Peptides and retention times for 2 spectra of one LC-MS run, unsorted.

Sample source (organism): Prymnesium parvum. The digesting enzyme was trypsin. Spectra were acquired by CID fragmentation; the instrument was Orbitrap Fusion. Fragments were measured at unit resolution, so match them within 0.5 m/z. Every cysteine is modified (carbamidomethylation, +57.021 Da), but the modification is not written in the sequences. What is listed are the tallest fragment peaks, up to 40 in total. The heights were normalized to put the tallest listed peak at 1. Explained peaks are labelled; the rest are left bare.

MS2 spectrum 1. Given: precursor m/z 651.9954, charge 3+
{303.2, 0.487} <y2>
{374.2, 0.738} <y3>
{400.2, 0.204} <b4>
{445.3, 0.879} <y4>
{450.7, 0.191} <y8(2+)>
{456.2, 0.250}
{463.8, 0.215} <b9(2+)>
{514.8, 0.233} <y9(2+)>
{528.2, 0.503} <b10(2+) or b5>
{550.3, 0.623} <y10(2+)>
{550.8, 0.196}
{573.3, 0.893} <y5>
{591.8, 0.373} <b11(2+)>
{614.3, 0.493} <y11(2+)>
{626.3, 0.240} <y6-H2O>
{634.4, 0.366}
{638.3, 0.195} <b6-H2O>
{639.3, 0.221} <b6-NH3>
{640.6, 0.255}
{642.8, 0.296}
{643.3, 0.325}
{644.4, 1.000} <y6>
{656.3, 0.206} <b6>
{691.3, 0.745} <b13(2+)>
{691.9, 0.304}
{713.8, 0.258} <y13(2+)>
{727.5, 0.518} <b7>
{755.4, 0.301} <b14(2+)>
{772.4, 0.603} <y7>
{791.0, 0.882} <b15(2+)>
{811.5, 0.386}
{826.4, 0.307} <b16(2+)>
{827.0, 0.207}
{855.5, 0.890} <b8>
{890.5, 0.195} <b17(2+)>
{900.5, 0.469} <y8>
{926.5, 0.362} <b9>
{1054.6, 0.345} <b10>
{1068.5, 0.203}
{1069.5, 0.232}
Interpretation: LSAQQQAQAQQQAQAAQR
Confidence in the match: 0.99
tR = 36.8 min

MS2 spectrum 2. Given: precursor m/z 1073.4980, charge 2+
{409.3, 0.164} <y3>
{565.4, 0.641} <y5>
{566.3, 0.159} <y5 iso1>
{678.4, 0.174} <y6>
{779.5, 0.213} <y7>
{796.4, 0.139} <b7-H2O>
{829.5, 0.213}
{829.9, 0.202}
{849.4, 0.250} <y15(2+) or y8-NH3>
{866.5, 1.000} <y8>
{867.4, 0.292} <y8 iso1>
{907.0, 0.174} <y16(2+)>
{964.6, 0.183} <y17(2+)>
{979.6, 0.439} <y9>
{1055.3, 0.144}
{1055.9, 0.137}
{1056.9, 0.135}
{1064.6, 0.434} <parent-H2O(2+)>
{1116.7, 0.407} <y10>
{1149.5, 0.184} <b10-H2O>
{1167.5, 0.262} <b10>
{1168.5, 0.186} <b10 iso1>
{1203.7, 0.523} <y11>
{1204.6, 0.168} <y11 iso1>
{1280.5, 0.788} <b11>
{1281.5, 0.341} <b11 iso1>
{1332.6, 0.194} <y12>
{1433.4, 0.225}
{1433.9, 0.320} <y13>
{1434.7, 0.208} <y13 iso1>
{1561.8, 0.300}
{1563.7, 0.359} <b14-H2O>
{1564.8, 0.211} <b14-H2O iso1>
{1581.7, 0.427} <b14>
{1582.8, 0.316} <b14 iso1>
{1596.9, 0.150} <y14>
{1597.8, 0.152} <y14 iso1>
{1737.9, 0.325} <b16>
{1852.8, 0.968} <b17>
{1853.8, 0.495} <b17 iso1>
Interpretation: FADDTYTESHISTIGVDFK
Confidence in the match: 0.99
tR = 86.9 min